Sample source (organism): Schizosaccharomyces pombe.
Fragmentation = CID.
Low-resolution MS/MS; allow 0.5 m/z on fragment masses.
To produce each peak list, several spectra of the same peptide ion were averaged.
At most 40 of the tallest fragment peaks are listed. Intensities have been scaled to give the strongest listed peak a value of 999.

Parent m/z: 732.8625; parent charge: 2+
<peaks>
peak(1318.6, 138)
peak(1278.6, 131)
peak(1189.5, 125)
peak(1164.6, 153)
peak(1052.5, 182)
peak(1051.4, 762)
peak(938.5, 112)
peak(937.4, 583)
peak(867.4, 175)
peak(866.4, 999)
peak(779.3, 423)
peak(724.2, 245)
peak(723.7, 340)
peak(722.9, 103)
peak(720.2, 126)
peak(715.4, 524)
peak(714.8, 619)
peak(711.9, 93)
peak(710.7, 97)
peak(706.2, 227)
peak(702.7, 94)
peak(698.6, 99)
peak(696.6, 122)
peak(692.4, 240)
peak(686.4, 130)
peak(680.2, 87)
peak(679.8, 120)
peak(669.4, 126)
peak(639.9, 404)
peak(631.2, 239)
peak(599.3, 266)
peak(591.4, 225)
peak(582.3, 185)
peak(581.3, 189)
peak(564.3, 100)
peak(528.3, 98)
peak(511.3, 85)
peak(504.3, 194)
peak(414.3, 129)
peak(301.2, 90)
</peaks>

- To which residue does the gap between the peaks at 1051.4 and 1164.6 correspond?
  A difference of 113.2 is observed; it matches leucine or isoleucine (L/I), residue mass 113.1.

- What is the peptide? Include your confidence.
  SVNLNASSTSDIEK
Assignment confidence: very high, 99%
Next best: none found

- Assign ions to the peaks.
  866.4 → y8
1051.4 → y10
937.4 → y9
779.3 → y7
639.9 → y12 2+
723.7 → precursor-H2O 2+
599.3 → b6
692.4 → y6
591.4 → y5
504.3 → y4
581.3 → b6-H2O
1052.5 → y10 13C
867.4 → y8 13C
1164.6 → y11
1318.6 → b13
1278.6 → y12
686.4 → b7
414.3 → b4
669.4 → b7-NH3
1189.5 → b12
938.5 → y9 13C
528.3 → b5
301.2 → b3
511.3 → b5-NH3

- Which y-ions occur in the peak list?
  y4, y5, y6, y7, y8, y9, y10, y11 and y12.

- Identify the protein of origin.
  ATP-dependent RNA helicase has1 (has1, Q09916), residues 77 to 90.